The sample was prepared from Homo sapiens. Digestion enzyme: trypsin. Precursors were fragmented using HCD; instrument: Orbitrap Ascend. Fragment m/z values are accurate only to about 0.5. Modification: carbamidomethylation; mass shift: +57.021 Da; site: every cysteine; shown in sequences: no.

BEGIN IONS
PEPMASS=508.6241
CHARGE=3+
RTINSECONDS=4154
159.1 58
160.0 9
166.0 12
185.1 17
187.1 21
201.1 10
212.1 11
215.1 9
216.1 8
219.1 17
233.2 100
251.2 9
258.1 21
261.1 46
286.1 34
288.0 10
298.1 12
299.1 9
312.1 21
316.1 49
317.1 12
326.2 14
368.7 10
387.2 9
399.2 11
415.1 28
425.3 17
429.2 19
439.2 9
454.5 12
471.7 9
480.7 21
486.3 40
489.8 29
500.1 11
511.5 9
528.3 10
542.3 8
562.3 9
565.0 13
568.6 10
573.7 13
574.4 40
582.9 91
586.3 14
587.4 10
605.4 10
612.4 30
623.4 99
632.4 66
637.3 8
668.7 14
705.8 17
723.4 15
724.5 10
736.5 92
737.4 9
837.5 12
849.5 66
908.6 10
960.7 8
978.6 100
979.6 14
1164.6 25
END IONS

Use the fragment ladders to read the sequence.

Taking the precursor at m/z 508.6241 with its charge of 3+, we get a neutral mass of 1522.850 Da.

y series | from C-terminus | start H2O + H+ (19.018):
y? 185.1: +166.1 = residues left unassigned
y? 298.1: +113.0 = L/I
y? 399.2: +101.1 = T
y? 486.3: +87.1 = S
y? 623.4: +137.1 = H
y? 736.5: +113.1 = L/I
y? 849.5: +113.0 = L/I
y? 978.6: +129.1 = E
y? 1164.6: +186.0 = W
Step from the last y ion to MH+: 359.3 = residues left unassigned

Combined: [359.3 Da]WELLHSTL[166.1 Da]. These steps give only the mass of each gap. Mass does not tell L from I, so L stands for either.

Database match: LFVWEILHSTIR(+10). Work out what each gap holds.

LFV accounts for the 359.3 gap (calc. 359.221).
R(+10) accounts for the 166.1 gap (calc. 166.109).
Its calculated mass is 1522.854 Da, and the precursor gives 1522.850.

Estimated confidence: 99%
Ion assignments: 185.1 y1, 298.1 y2, 399.2 y3, 486.3 y4, 623.4 y5, 736.5 y6, 368.7 y6 2+, 849.5 y7, 425.3 y7 2+, 978.6 y8, 489.8 y8 2+, 1164.6 y9, 582.9 y9 2+, 632.4 y10 2+, 705.8 y11 2+, 261.1 b2, 528.3 b4-H2O, 233.2 a2, 159.1 Imm-W, 737.4 y6 M+1, 979.6 y8 M+1